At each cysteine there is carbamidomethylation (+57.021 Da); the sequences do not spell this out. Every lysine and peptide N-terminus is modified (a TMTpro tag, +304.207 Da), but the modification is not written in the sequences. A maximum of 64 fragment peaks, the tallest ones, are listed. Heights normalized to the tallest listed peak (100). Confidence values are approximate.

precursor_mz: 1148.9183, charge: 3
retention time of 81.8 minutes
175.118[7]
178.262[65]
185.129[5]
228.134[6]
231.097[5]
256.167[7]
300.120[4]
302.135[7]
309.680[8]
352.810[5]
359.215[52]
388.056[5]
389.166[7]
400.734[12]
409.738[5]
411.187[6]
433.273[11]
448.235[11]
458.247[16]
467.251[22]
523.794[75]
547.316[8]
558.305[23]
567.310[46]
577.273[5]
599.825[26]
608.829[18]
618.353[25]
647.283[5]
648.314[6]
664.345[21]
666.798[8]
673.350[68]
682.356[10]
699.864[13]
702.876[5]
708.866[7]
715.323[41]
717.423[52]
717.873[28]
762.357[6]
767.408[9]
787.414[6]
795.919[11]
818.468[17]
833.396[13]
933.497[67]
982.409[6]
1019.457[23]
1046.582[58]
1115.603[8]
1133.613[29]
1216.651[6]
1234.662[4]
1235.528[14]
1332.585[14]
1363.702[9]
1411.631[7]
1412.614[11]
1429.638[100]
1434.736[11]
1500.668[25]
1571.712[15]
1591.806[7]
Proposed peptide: QNAVTDLSTEAVGVAIAAPPSEGEANAELCR (high, 99%)
Modifications: only the fixed ones; Elemental formula: C138[13C]7H239N39[15N]2O53S; Calculated monoisotopic mass: 3443.7163 Da; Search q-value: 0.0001; Residues whose order the peaks leave open: V12-I16, S21-E22, G23-E24, L29-C30
Peak annotations: 1429.64 is y13, 933.50 is b6, 1046.58 is b7, 717.42 is b4, 715.32 is y13(2+), 1133.61 is b8, 1500.67 is y14, 618.35 is b3, 1019.46 is y9, 818.47 is b5, 1571.71 is y15, 1332.59 is y12, 1235.53 is y11, 833.40 is y7, 448.24 is y3, 1412.61 is y13-NH3, 433.27 is b1, 1434.74 is b11, 1363.70 is b10, 666.80 is y12(2+), 547.32 is b2, 1115.60 is b8-H2O, 302.14 is int(TEA), 175.12 is y1, 389.17 is int(STEA), 1411.63 is y13-H2O, 256.17 is int(VGV), 648.31 is y5, 1216.65 is b9-H2O, 762.36 is y6, 411.19 is int(PPSE), 228.13 is int(AVG), 577.27 is y4, 231.10 is int(TE), 185.13 is int(AI), 1234.66 is b9

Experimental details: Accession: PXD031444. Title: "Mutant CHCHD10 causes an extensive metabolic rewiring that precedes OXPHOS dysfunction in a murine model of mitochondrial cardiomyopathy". Species sampled: Mus musculus. Recorded for this sample: material: heart. Protein cleavage by trypsin. Instrument: Orbitrap Fusion Lumos (fragmentation by HCD).